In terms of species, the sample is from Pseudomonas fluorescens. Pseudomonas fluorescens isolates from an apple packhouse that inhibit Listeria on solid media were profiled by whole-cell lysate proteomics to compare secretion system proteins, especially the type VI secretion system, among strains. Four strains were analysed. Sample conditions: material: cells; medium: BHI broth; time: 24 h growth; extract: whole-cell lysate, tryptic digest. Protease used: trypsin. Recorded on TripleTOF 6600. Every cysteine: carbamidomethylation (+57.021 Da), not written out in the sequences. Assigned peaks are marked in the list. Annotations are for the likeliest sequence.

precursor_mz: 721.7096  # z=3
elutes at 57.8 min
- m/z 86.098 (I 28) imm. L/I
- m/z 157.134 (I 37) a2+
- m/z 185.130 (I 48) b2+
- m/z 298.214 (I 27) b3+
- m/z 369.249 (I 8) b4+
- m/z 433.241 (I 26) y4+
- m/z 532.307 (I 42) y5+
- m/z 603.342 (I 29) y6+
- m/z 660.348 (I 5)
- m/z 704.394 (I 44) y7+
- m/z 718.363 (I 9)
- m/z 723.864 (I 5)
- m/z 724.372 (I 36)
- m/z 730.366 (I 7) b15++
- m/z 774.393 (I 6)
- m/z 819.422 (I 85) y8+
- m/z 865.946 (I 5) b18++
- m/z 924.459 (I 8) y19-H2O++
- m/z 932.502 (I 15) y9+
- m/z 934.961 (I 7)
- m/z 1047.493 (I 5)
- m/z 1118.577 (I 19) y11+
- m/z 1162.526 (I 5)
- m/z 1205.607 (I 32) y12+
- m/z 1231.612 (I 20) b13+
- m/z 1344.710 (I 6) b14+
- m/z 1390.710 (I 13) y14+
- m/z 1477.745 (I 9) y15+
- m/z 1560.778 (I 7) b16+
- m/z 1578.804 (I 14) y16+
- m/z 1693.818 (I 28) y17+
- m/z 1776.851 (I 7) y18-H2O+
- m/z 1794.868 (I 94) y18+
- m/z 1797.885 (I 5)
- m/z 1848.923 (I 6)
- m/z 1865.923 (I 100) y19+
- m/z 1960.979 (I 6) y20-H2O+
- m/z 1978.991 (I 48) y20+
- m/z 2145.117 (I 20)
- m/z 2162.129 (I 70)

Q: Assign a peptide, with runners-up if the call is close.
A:
  ALLATDTSGKSGEIDTAVSQAK | 85%
  ALLATDSTGKSGEIDTAVSQAK | 15%

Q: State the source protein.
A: Uncharacterized protein (PFLU3_21830, A0A0D0SJW0), residues 42 to 63; number of other genes with the same peptide: 8.